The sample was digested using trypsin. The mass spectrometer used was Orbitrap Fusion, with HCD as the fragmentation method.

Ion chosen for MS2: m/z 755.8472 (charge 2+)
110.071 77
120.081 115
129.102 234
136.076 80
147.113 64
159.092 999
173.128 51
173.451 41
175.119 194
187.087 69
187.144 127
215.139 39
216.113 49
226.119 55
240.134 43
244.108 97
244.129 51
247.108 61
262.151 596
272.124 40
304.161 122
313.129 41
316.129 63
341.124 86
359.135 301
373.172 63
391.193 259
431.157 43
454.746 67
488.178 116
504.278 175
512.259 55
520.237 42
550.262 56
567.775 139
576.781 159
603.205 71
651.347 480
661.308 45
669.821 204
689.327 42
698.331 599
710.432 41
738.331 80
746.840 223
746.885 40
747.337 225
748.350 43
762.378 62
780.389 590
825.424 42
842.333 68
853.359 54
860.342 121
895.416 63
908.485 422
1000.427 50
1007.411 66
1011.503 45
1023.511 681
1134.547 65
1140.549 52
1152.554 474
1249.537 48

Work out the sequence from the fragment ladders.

From precursor m/z 755.8472 and charge 2+, the neutral mass comes to 1509.680 Da.

Beginning at water plus a proton (19.018), read the y ions from the C-terminus:
y1 175.119: +156.101 = R
y2 262.151: +87.032 = S
y3 391.193: +129.042 = E
y4 504.278: +113.085 = L/I
y5 651.347: +147.069 = F
y6 780.389: +129.042 = E
y7 908.485: +128.096 = K
y8 1023.511: +115.026 = D
y9 1152.554: +129.043 = E
From the last y ion to the intact peptide (MH+): 358.13 = a gap (residues unknown)

b ladder as read from the N-terminus, with a proton (1.007) as the base:
b? 359.135: +358.128 = a gap (residues unknown)
b? 488.178: +129.043 = E
b? 603.205: +115.027 = D
b? 860.342: +257.137 = a gap that may be E + K, or R + T (this step gives no order)
b? 1007.411: +147.069 = F
b? 1249.537: +242.126 = a gap that may be E + L/I, or K + N (this step gives no order)
MH+ minus water minus the last b ion: 243.14 = a gap that may be D + K, or R + S (this step gives no order)

Partial sequence: [gap 358.128]EDKEFLESR. Mass does not tell L from I, so L stands for either.

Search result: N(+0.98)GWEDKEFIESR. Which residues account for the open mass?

The gap of 358.128 is N(+0.98)GW, calculated 358.128.
Whole peptide: calculated 1509.674 Da, measured 1509.680.

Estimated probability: 99%
Fragment matches: y1 175.119; y2 262.151; y3 391.193; y4 504.278; y5 651.347; y6 780.389; y7 908.485; y7++ 454.746; y8 1023.511; y8++ 512.259; y9 1152.554; y9++ 576.781; y10++ 669.821; y11++ 698.331; b3 359.135; b4 488.178; b5 603.205; b7 860.342; b8 1007.411; b10 1249.537; y6-H2O 762.378; y9-H2O 1134.547; y9-H2O++ 567.775; y10-NH3++ 661.308; y11-H2O++ 689.327; b3-H2O 341.124; b7-H2O 842.333; precursor-H2O++ 746.840; precursor-NH3++ 747.337; internal GW-CO 216.113; internal GW 244.108; internal DK 244.129; internal WE 316.129; internal EDK 373.172; internal WED 431.157; internal DKEF 520.237; Imm-F 120.081; Imm-W 159.092